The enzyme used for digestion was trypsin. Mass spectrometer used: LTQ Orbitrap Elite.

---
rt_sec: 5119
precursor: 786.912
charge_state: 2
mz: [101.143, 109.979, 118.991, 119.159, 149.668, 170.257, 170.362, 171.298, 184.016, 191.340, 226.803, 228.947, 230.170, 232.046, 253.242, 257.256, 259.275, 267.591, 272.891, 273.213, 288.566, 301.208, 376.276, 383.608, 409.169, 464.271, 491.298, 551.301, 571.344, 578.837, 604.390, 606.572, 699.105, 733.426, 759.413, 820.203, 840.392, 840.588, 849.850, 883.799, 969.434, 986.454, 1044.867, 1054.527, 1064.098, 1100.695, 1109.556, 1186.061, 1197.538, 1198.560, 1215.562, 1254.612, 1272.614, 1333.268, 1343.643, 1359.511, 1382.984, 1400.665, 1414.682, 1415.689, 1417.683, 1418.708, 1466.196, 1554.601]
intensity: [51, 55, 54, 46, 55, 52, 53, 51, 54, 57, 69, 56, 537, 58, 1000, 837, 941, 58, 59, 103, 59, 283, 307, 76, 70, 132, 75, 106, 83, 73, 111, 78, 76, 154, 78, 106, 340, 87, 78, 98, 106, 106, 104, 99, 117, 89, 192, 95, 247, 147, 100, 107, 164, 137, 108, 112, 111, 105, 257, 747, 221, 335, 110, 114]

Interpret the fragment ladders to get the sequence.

Charge 2+ and m/z 786.912 put the neutral mass of the precursor at 1571.809 Da.

The y series is read from the C-terminus and starts from water plus a proton (19.018):
y1 376.276: +357.258 = K(+229.16)
y2 491.298: +115.022 = D
y3 604.390: +113.092 = L/I
y4 733.426: +129.036 = E
y(n) 1109.556: +376.130 = an unassigned stretch
y(n) 1272.614: +163.058 = Y
Gap from the last y ion to MH+: 300.20 = A with the terminal +229.16

Stepping through the b ions from the N-terminus, beginning from a proton (1.007):
b1 301.208: +300.201 = A with the terminal +229.16
b2 464.271: +163.063 = Y
b3 551.301: +87.030 = S
b(n) 840.392: +289.091 = a gap (could be C(+57.02) + E, in either order)
b(n) 969.434: +129.042 = E
b(n) 1197.538: +228.104 = a gap (could be D + L/I, or E + V, or M + P, or N + N, in either order)
From: last b ion; to: whole peptide (MH+ - H2O); difference: 357.27 = K(+229.16)

Result: [TMT6plex]-AYS<gap 289.091>ELDK[TMT6plex], incomplete where a mass is shown. L = Leu or Ile.

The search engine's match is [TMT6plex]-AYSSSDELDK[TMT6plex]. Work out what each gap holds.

289.091 Da is SSD, whose residues add up to 289.091.
Its calculated mass is 1571.808 Da, and the precursor gives 1571.809.

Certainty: firm
Peak identities:
y1 376.276
y2 491.298
y3 604.390
y4 733.426
y8 1109.556
y9 1272.614
b1 301.208
b2 464.271
b3 551.301
b6 840.392
b7 969.434
b9 1197.538
y9-H2O 1254.612
a1 273.213
intact tag 230.170